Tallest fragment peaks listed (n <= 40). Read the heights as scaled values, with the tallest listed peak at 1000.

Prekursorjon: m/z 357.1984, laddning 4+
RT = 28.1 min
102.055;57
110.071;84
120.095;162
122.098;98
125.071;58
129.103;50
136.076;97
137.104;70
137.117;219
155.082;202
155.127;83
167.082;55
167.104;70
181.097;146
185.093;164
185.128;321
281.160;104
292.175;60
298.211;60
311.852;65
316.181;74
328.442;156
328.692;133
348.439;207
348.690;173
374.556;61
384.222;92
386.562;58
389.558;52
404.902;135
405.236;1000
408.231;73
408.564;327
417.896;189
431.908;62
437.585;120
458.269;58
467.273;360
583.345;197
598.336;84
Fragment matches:
mz,ion
185.128,y1 +R[+10.0083]
298.211,y2 +L
583.345,y5 +PST
292.175,y5²⁺
467.273,y8²⁺ +PSR[+10.0083]
311.852,y8³⁺
405.236,y11³⁺ +GGR[+10.0083]
437.585,y12³⁺ +P
328.442,y12⁴⁺
458.269,y8-H2O²⁺
185.093,a2
155.082,int(PG)
281.160,int(GGR[+10.0083])
328.692,y12⁴⁺ M+1
Top hit: DPGGR[+10.0083]PSR[+10.0083]PSTLR[+10.0083] (confidence 0.98)
Modifications: a heavy SILAC label on R5, a heavy SILAC label on R8 and a heavy SILAC label on R13 | Formula: C39[13C]18H98N10[15N]12O19 | Error: +1.3 ppm | Matched intensity: 51% | Bond coverage: 6 of 12 | Protein match: Protein PRRC2C (PRRC2C, Q9Y520) | Position in protein: 1354-1366 | Protein's organism: Homo sapiens | Stretches of unproven order: G3-R5, P6-R8, P9-T11

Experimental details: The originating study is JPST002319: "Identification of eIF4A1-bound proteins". Species: Homo sapiens. Recorded for this sample: strain: HEK293; material: cells; extract: streptavidin pulldown; silac mix: light naive cells vs heavy SBP-tagged eIF4A1-expressing cells. The enzyme used for digestion was trypsin. What were the spectra measured on? Q Exactive.